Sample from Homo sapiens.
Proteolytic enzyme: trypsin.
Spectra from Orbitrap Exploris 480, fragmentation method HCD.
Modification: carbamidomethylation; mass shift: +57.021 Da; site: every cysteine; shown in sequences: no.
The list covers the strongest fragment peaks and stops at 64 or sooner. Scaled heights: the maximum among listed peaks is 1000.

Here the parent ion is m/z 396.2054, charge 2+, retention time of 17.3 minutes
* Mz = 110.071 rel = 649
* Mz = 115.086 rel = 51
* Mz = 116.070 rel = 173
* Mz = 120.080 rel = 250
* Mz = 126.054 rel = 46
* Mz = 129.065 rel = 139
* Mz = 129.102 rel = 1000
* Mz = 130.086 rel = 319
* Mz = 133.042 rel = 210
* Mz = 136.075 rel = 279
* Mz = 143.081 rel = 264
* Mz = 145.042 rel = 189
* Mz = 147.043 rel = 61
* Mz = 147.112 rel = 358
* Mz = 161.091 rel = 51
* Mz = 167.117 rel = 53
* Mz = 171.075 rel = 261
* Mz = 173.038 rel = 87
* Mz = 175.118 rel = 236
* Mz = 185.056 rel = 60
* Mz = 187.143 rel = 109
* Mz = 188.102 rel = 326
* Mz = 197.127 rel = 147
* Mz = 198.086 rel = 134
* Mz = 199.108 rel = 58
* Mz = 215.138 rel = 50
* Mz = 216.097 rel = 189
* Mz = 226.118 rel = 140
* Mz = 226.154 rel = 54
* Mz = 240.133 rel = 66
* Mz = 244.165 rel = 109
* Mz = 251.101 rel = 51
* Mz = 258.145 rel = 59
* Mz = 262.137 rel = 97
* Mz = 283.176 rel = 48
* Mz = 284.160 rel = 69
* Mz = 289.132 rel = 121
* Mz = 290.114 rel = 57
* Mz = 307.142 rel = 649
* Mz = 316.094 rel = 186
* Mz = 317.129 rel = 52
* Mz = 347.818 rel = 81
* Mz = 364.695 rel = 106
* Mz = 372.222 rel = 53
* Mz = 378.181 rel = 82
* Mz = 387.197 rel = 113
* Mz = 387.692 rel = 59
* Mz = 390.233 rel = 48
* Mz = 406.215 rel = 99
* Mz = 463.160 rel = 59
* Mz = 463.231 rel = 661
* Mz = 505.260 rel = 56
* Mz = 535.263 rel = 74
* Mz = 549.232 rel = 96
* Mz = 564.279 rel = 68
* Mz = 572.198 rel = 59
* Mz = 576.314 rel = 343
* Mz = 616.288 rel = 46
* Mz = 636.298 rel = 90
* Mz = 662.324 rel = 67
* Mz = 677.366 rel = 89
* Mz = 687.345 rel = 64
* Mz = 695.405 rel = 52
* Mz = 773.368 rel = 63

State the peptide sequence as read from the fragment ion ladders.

Precursor (2+) at m/z 396.2054: neutral mass 790.396 Da.

y ions read from the C-terminal end; the starting point is water plus a proton (19.018):
y1 147.112: +128.094 = K
y2 307.142: +160.030 = C(+57.02)
y(n) 463.231: +156.089 = possibly R, or G + V
y(n) 576.314: +113.083 = L/I
y(n) 677.366: +101.052 = T
What remains between the final y ion and the whole peptide (MH+)? 114.04 = N

Reading, N- to C-terminus: NTL(156.089 Da)CK (unresolved stretches are given as masses). Read L as L or I.

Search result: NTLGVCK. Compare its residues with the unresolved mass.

156.089 Da is GV, whose residues add up to 156.090.
The whole peptide comes to 790.401 Da, against 790.396 measured.

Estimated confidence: very high, 99%
Interpreted peaks:
y1-H2O: 129.102
y1-NH3: 130.086
C(cam) immonium: 133.042
y1: 147.112
a2: 188.102
b2-H2O: 198.086
b2: 216.097
y2-H2O: 289.132
y2-NH3: 290.114
y2: 307.142
int GVC: 317.129
prec-H2O(2+): 387.197
prec-NH3(2+): 387.692
y4: 463.231
y5: 576.314
y6: 677.366